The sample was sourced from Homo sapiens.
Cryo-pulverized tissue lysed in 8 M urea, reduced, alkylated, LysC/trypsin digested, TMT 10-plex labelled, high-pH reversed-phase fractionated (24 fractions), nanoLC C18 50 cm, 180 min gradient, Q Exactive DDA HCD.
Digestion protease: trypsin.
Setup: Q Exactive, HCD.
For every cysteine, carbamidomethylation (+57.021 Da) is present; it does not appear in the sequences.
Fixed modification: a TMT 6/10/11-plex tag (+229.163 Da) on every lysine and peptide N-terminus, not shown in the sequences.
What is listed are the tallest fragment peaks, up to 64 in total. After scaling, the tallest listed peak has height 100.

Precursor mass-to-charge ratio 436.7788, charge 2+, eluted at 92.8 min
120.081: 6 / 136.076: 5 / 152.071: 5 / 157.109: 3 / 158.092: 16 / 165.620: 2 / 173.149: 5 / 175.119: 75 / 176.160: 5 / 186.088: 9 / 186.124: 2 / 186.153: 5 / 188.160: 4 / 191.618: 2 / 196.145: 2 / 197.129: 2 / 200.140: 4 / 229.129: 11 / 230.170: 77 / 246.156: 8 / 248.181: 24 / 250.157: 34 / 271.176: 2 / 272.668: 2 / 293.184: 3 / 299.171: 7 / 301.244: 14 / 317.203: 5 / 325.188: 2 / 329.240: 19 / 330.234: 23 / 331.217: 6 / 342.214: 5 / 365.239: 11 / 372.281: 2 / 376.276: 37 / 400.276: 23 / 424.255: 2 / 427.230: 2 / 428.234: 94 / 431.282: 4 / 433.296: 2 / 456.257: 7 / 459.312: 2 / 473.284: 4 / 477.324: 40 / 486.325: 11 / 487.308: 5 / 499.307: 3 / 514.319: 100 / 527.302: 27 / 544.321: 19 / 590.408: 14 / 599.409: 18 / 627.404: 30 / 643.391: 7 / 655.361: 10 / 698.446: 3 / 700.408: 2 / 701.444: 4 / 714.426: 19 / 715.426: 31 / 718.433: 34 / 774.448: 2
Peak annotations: y(1)+ = 175.12 | y(2)+ = 246.16 | y(6)+ = 544.32 | y(6)++ = 272.67 | b(1)+ = 329.24 | b(4)+ = 514.32 | b(5)+ = 627.40 | b(6)+ = 698.45 | y(1)-H2O+ = 157.11 | y(1)-NH3+ = 158.09 | y(2)-NH3+ = 229.13 | y(3)-NH3+ = 342.21 | y(6)-NH3+ = 527.30 | a(1)+ = 301.24 | a(4)+ = 486.33 | a(5)+ = 599.41 | int GGA = 186.09 | int GGAL = 299.17 | whole tag = 230.17
Peptide: VGGALAR, 90%
Modified residues: only the fixed ones
Molecular formula: C35[13C]4H70N11[15N]O10
Calculated monoisotopic mass: 871.5442 Da
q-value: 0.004
Precursor neutral mass: 871.543 Da